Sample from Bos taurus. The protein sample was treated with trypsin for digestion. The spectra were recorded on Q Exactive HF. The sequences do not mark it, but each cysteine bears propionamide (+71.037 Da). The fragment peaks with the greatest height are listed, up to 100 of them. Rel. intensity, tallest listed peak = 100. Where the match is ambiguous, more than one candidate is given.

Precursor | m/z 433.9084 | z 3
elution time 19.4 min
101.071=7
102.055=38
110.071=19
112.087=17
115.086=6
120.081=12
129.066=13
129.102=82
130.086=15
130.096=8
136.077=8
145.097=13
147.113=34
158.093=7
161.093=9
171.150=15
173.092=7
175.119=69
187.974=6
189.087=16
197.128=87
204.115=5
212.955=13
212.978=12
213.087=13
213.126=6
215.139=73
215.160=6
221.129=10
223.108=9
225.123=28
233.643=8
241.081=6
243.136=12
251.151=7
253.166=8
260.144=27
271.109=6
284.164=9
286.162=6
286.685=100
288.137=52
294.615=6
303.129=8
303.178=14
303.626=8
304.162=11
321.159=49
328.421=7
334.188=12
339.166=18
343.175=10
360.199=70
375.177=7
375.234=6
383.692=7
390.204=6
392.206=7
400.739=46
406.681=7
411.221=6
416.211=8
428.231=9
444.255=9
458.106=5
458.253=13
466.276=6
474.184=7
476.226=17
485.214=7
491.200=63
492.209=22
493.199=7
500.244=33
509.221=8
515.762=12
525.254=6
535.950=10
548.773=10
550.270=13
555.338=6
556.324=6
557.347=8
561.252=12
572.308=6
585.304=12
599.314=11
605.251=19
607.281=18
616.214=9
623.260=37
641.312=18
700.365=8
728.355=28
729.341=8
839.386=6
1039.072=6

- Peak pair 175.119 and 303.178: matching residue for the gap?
  Subtraction gives 128.059, which matches the residue mass of glutamine (Q) (128.059).

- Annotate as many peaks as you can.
  175.12 -> y1 +R; 303.18 -> y2 +Q; 286.69 -> y4^2 +LR; 400.74 -> y6^2 +VE; 458.25 -> y7^2 +D; 515.76 -> y8^2 +D; 500.24 -> b4; 599.31 -> b5 +V; 728.36 -> b6 +E; 158.09 -> y1-NH3; 555.34 -> y4-NH3; 585.30 -> y9-NH3^2; 253.17 -> b2-NH3; 700.37 -> a6; 428.23 -> precursor-NH3^3; 101.07 -> Q immonium; 102.06 -> E immonium; 112.09 -> R-NH3 immonium

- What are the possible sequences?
  1) LRDDVELRQR (confidence 99%)